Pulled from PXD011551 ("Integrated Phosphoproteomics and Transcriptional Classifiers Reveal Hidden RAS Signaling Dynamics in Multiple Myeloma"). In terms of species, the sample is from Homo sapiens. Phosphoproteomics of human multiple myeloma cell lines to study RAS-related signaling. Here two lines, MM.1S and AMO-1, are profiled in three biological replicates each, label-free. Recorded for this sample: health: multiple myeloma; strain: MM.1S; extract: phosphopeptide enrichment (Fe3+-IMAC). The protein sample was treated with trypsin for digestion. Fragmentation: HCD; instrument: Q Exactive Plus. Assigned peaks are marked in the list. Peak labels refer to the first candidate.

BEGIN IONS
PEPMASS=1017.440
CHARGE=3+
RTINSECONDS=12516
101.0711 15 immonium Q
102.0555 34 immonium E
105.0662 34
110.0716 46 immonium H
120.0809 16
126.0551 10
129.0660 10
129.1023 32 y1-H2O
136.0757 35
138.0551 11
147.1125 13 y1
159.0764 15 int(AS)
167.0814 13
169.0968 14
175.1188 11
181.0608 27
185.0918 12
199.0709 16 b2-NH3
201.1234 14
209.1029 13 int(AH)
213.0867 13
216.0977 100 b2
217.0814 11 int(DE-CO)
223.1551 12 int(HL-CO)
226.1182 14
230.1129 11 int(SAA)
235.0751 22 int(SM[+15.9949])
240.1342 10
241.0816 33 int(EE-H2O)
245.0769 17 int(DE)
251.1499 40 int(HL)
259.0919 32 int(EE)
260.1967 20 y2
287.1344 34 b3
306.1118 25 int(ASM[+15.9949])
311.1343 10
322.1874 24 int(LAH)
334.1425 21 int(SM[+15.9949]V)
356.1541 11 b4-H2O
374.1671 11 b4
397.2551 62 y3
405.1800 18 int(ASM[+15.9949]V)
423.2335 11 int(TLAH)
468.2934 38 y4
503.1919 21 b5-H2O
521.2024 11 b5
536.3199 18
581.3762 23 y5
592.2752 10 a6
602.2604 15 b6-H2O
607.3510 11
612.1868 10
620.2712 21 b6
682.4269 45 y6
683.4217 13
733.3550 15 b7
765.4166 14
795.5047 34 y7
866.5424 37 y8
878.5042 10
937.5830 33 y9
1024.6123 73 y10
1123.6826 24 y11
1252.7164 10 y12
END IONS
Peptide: SQASM[+15.9949]VINS[+79.9663]DT[+79.9663]DDEEEVSAALTLAHLK
Confidence in the match: confident
PTMs: oxidation on M5, phosphorylation on S9 and phosphorylation on T11; Elemental formula: C119H198N32O55P2S; Bonds covered: 18 of 26; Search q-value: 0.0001; Organism: Homo sapiens; Precursor neutral mass: 3049.298 Da; Stretches of unproven order: S1-Q2, N8-E15